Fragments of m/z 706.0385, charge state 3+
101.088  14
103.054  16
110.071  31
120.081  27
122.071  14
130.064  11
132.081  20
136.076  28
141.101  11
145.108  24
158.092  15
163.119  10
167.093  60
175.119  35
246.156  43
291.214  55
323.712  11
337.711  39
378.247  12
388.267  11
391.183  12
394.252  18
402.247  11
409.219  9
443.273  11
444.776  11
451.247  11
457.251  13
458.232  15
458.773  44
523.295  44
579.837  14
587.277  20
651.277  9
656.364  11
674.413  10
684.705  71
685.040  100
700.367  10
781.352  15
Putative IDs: {"[iTRAQ4plex]-K[iTRAQ4plex]QELEEILH[Carbamidomethyl]EM[Oxidation]EAR": "more likely than not"}
Assigned peaks:
  175.119 y1
  246.156 y2
  651.277 y5
  674.413 b3
  337.711 b3 2+
  394.252 b4 2+
  458.773 b5 2+
  523.295 b6 2+
  579.837 b7 2+
  158.092 y1-NH3
  587.277 y5-CH4SO
  684.705 precursor-CH4SO 3+
  700.367 precursor-NH3 3+
  110.071 immonium H
  145.108 intact tag
  685.040 precursor-CH4SO 3+ 13C

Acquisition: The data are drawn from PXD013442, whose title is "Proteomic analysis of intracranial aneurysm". Biological source: Homo sapiens. Experimental condition: material: brain vessel tissue; groups in itraq mix: control and three intracranial aneurysm subgroups (pooled). Protease: trypsin. The measurements used LTQ Orbitrap as the mass spectrometer and HCD for fragmentation.